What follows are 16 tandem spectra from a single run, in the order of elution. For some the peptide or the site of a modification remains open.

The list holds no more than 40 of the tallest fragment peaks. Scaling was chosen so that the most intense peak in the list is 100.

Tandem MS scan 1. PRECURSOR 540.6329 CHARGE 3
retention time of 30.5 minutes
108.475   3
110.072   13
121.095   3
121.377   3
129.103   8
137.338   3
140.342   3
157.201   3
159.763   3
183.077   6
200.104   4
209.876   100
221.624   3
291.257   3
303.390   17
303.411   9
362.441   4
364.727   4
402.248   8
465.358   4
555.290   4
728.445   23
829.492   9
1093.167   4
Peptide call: AQHSTHKTPTKGGIR selected as M+1 0.90
Intensity explained: 27% | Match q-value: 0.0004
Annotation: 728.445 = y7; 110.072 = H immonium; 829.492 = y8; 402.248 = y4; 183.077 = b2-NH3; 364.727 = y7^2+; 200.104 = b2

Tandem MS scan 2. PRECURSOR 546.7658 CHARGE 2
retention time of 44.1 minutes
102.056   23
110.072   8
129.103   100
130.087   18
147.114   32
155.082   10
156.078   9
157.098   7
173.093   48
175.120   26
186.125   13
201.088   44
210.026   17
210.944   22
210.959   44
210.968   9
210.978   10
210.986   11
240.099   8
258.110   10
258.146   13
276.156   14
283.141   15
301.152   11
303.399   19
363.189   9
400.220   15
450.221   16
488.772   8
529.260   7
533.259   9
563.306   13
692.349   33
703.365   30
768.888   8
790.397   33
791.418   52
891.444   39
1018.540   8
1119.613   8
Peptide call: AETSGLQEEK selected as M+1 0.99
Intensity explained: 48% | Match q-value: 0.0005
Annotation: 129.103 = y1-H2O; 173.093 = a2; 201.088 = b2; 891.444 = y8; 790.397 = y7; 147.114 = y1; 703.365 = y6; 102.056 = E immonium; 130.087 = y1-NH3; 276.156 = y2; 258.146 = y2-H2O; 533.259 = y4

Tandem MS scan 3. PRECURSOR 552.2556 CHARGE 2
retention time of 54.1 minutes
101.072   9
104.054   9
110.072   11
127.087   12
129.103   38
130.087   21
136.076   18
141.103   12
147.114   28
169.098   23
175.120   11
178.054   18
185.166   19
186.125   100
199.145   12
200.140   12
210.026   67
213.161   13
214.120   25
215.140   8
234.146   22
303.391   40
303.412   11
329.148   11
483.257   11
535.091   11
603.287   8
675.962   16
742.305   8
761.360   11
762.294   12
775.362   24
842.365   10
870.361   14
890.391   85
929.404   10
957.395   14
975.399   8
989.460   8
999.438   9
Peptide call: NVDYEVQSK, carrying a sodium ion in place of a proton (+21.982 Da) at an undetermined site 0.90
Annotation: 186.125 = a2; 890.391 = y7; 129.103 = y1-H2O; 147.114 = y1; 214.120 = b2; 775.362 = y6; 234.146 = y2; 130.087 = y1-NH3; 136.076 = Y immonium; 870.361 = b7; 957.395 = b8; 329.148 = b3; 842.365 = a7; 929.404 = a8; 101.072 = Q immonium; 742.305 = b6; 989.460 = y8

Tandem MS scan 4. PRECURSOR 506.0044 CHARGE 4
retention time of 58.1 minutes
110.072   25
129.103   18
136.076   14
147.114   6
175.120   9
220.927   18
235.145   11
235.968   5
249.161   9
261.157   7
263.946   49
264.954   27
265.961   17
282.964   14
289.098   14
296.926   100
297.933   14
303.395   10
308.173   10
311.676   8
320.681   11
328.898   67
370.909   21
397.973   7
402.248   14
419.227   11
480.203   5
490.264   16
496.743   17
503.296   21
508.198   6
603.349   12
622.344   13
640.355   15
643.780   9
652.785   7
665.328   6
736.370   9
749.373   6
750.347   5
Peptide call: LGHPNSYHHC(cam)TILASANK selected as M+1 0.90
Intensity explained: 20% | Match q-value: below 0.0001
Annotation: 110.072 = H immonium; 129.103 = y1-H2O; 490.264 = y5; 136.076 = Y immonium; 603.349 = y6; 419.227 = y4; 308.173 = b3; 643.780 = b11-H2O^2+; 261.157 = y2; 652.785 = b11^2+; 147.114 = y1

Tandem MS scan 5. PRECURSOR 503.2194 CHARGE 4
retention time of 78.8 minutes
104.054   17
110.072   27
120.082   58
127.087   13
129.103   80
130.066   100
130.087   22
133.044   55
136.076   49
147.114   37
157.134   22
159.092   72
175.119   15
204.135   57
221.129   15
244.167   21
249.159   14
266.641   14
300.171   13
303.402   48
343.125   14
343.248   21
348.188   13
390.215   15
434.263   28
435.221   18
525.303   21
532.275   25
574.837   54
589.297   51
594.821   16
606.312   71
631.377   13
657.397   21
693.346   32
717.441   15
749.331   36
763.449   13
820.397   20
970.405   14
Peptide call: MMHAHSQFC(cam)WSGDSTVK selected as M+1 0.90
Intensity explained: 41% | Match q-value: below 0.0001
Annotation: 129.103 = y1-H2O; 159.092 = W immonium; 606.312 = y6; 120.082 = F immonium; 133.044 = C(cam) immonium; 147.114 = y1; 693.346 = y7; 434.263 = y4; 110.072 = H immonium; 130.087 = y1-NH3; 104.054 = M immonium; 970.405 = b8

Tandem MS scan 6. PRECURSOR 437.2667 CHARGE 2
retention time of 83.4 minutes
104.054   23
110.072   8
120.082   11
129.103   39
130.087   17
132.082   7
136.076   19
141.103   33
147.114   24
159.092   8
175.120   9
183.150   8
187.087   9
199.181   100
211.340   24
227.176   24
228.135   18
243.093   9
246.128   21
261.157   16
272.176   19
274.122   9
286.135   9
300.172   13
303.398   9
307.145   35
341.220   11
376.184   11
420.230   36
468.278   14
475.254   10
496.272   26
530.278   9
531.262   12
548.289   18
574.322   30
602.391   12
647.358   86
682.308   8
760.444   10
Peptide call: LIVQLC(cam)K 0.99
Intensity explained: 58% | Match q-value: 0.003
Annotation: 199.181 = a2; 647.358 = y5; 129.103 = y1-H2O; 420.230 = y3; 307.145 = y2; 147.114 = y1; 227.176 = b2; 246.128 = LC(cam)-CO internal; 228.135 = VQ internal; 548.289 = y4; 130.087 = y1-NH3; 531.262 = y4-NH3; 341.220 = IVQ internal; 760.444 = y6; 274.122 = LC(cam) internal; 530.278 = y4-H2O

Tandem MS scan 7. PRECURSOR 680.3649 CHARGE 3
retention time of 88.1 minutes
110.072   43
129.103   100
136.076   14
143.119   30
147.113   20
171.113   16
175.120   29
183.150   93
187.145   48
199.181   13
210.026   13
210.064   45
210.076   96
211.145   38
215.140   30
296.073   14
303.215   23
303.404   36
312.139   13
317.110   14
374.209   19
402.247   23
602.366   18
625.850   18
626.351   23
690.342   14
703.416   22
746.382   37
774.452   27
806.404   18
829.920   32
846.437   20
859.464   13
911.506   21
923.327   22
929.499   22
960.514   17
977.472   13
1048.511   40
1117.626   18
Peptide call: AVPIYVQGGGHTISAADVQR 0.90
Intensity explained: 25% | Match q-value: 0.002
Annotation: 110.072 = H immonium; 746.382 = y7; 829.920 = y16^2+; 143.119 = a2; 175.120 = y1; 402.247 = y3; 374.209 = PIY internal; 960.514 = y9; 171.113 = b2; 136.076 = Y immonium; 690.342 = y14-NH3^2+; 859.464 = y8

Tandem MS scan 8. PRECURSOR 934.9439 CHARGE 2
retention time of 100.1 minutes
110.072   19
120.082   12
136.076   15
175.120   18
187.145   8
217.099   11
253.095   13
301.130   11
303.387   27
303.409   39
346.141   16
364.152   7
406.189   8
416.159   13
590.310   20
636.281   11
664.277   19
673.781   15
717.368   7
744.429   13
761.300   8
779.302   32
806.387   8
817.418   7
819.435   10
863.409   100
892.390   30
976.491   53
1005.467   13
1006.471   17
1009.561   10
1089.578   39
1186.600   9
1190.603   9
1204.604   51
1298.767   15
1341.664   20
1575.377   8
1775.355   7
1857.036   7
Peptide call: FSEYHDLIGSEALAC(cam)R selected as M+1 0.99
Intensity explained: 76% | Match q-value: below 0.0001
Annotation: 863.409 = y8; 976.491 = y9; 1204.604 = y11; 1089.578 = y10; 779.302 = b6; 892.390 = b7; 1341.664 = y12; 590.310 = y5; 664.277 = b5; 110.072 = H immonium; 175.120 = y1; 1006.471 = b8 isotope; 346.141 = b3-H2O; 136.076 = Y immonium; 1005.467 = b8; 416.159 = YHD internal; 253.095 = HD internal; 120.082 = F immonium; 301.130 = YH internal; 217.099 = b2-H2O; 636.281 = a5; 1186.600 = y11-H2O; 406.189 = y3; 761.300 = b6-H2O; 806.387 = y7; 364.152 = b3

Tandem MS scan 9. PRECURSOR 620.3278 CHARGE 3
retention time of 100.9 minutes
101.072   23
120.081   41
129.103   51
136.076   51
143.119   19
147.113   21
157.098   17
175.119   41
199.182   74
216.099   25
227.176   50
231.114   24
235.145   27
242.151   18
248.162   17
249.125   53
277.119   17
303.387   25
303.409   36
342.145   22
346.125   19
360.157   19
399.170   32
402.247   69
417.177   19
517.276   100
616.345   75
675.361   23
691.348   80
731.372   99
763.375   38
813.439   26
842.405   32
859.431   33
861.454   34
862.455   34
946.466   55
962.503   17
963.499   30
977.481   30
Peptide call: LILQSEEVSQDVDLNR selected as M+1 0.99
Intensity explained: 49% | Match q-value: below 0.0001
Annotation: 517.276 = y4; 731.372 = y6; 616.345 = y5; 199.182 = a2; 402.247 = y3; 946.466 = y8; 227.176 = b2; 175.119 = y1; 859.431 = y7; 842.405 = y7-NH3; 813.439 = b7; 216.099 = QS internal; 101.072 = Q immonium; 346.125 = SEE internal; 242.151 = LQ internal

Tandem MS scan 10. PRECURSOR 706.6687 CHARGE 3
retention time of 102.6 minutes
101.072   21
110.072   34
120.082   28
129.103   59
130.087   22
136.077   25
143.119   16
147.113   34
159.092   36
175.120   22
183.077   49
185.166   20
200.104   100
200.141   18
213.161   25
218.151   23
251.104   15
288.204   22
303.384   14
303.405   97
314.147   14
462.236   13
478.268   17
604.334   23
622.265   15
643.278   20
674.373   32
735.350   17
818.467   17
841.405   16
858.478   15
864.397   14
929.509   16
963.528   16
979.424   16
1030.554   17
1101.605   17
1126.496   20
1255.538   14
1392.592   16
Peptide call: AQVNAQIHEFN(deam)EIC(cam)WEK selected as M+1 0.90
Intensity explained: 51%
Annotation: 200.104 = b2; 129.103 = y1-H2O; 183.077 = b2-NH3; 159.092 = W immonium; 110.072 = H immonium; 147.113 = y1; 120.082 = F immonium; 130.087 = y1-NH3; 101.072 = Q immonium; 1126.496 = y8; 735.350 = y5; 979.424 = y7; 1392.592 = y10; 622.265 = y4; 314.147 = NAQ internal; 1255.538 = y9; 864.397 = y6; 462.236 = y3

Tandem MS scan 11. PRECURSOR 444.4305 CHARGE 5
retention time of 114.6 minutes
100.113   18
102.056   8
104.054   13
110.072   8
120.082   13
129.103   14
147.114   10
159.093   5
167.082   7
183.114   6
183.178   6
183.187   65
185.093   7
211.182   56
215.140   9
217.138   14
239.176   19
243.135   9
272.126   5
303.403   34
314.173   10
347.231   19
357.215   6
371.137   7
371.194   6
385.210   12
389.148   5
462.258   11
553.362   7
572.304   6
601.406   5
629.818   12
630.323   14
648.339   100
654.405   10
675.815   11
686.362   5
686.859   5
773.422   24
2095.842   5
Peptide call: IEAAVTEMIDDMDKTHLRK selected as M+2 0.99
Intensity explained: 26% | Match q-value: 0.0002
Annotation: 630.323 = y10^2+ isotope; 129.103 = y1-H2O; 104.054 = M immonium; 385.210 = b4; 629.818 = y10^2+; 147.114 = y1; 314.173 = b3; 654.405 = y5; 243.135 = b2; 215.140 = a2; 110.072 = H immonium; 102.056 = E immonium; 553.362 = y4; 572.304 = y9^2+; 357.215 = a4; 686.859 = y11^2+ isotope; 686.362 = y11^2+

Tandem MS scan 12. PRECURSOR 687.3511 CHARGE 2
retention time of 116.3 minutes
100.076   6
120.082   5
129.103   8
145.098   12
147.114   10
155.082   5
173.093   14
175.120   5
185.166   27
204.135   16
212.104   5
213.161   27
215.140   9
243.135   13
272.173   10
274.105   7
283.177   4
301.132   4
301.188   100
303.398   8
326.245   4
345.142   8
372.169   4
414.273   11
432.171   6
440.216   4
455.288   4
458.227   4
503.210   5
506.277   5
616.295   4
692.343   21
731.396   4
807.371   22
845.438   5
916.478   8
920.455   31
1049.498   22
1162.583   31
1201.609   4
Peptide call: ATGDLANWMIPGK 0.99
Intensity explained: 49% | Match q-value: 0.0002
Annotation: 301.188 = y3; 204.135 = y2; 173.093 = b2; 145.098 = a2; 414.273 = y4; 147.114 = y1; 129.103 = y1-H2O; 916.478 = y8; 345.142 = b4; 274.105 = TGD internal; 432.171 = NWM internal; 845.438 = y7; 155.082 = b2-H2O; 212.104 = b3-H2O; 503.210 = ANWM internal; 372.169 = ANW internal; 1201.609 = y11; 458.227 = b5; 301.132 = NW internal; 440.216 = b5-H2O; 731.396 = y6; 283.177 = y3-H2O

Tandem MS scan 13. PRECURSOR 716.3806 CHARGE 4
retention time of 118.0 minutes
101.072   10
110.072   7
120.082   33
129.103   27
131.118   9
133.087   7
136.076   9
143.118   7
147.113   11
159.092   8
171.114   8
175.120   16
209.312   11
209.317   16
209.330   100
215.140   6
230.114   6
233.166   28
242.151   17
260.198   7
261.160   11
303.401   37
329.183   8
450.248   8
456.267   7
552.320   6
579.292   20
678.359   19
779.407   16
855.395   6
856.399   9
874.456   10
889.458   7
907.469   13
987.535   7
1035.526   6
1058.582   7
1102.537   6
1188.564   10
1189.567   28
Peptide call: FLEATKPLLSPAEQAQTQQTVEQFR selected as M+2 0.75; or FLEATKPLLSPAEQAETQQTVEQFR selected as M+1 0.10; or something else 0.15
More than one sequence is compatible with the scan.
Annotation, assuming the first: 120.082 = F immonium; 233.166 = a2; 579.292 = y4; 678.359 = y5; 779.407 = y6; 175.120 = y1; 907.469 = y7; 261.160 = b2; 101.072 = Q immonium; 450.248 = y3; 329.183 = QTV internal; 889.458 = y7-H2O; 1035.526 = y8

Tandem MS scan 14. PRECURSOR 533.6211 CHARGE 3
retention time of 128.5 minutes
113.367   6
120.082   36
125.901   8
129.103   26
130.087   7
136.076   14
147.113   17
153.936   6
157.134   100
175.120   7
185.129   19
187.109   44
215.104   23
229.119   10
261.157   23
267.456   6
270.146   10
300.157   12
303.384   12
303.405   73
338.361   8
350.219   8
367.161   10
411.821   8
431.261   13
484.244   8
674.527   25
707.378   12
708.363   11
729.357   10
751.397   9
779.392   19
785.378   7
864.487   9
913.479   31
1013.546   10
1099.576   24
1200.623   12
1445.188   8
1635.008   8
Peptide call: ALDVTSVAIFEGINK with a sodium ion in place of a proton (+21.982 Da) (unlocalised) 0.90
Annotation: 157.134 = a2; 187.109 = SV internal; 120.082 = F immonium; 913.479 = y8; 129.103 = y1-H2O; 1099.576 = y10; 261.157 = y2; 215.104 = DV internal; 185.129 = b2; 147.113 = y1; 431.261 = y4; 1200.623 = y11; 300.157 = b3; 229.119 = LD internal; 729.357 = y6; 130.087 = y1-NH3

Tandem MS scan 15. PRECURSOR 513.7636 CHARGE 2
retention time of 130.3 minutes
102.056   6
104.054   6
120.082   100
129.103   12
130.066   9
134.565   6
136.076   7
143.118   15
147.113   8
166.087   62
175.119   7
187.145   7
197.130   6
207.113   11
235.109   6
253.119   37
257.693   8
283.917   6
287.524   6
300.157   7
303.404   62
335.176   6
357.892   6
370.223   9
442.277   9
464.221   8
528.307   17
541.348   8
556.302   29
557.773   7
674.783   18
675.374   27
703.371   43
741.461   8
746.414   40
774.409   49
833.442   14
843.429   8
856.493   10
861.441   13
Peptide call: RGGVWFASF 0.99
Intensity explained: 63% | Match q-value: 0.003
Annotation: 120.082 = F immonium; 166.087 = y1; 774.409 = b7; 703.371 = b6; 746.414 = a7; 253.119 = y2; 556.302 = b5; 675.374 = a6; 528.307 = a5; 833.442 = a8; 861.441 = b8; 370.223 = b4; 843.429 = b8-H2O; 235.109 = y2-H2O

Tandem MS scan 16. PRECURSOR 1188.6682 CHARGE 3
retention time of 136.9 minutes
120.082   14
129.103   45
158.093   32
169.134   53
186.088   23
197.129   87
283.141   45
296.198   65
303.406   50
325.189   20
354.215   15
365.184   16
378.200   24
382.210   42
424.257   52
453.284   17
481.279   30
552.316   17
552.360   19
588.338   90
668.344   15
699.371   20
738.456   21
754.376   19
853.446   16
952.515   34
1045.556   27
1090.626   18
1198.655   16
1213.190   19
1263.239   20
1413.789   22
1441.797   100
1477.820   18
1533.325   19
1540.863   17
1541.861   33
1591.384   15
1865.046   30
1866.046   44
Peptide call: NAPVVQQSDVVFVSVKPQ(deam)VVPSVLSEIQPLSSGK selected as M+1 0.70; or NAPVVQQSDVVFVSVKPQVVPSVLSEIQPLSSGK selected as M+2 0.10; or NAPVVQQ(deam)SDVVFVSVKPQVVPSVLSEIQPLSSGK selected as M+1 0.10
Either deamidation, or the instrument picked a heavier isotope.
Annotation, assuming the first: 1441.797 = y14; 588.338 = y6; 197.129 = PV internal; 296.198 = PVV internal; 169.134 = PV-CO internal; 424.257 = PVVQ internal; 129.103 = y1-H2O; 283.141 = b3; 1866.046 = y18; 382.210 = b4; 1541.861 = y29^2+; 158.093 = a2; 481.279 = b5; 1045.556 = y10; 378.200 = y4; 186.088 = b2; 1413.789 = y27^2+; 699.371 = y7-NH3; 1533.325 = y29-NH3^2+; 1477.820 = y28^2+; 1090.626 = y21^2+; 453.284 = a5; 1540.863 = y15; 552.316 = PVVQQ internal; 365.184 = b4-NH3; 354.215 = a4; 1591.384 = y30^2+; 120.082 = F immonium

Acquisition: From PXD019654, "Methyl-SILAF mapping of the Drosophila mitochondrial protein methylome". The sample derives from Drosophila melanogaster. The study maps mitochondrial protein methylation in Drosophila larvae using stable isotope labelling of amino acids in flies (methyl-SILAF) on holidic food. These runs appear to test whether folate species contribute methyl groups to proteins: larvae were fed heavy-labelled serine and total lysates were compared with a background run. Protease: trypsin. Fragmentation was carried out by HCD.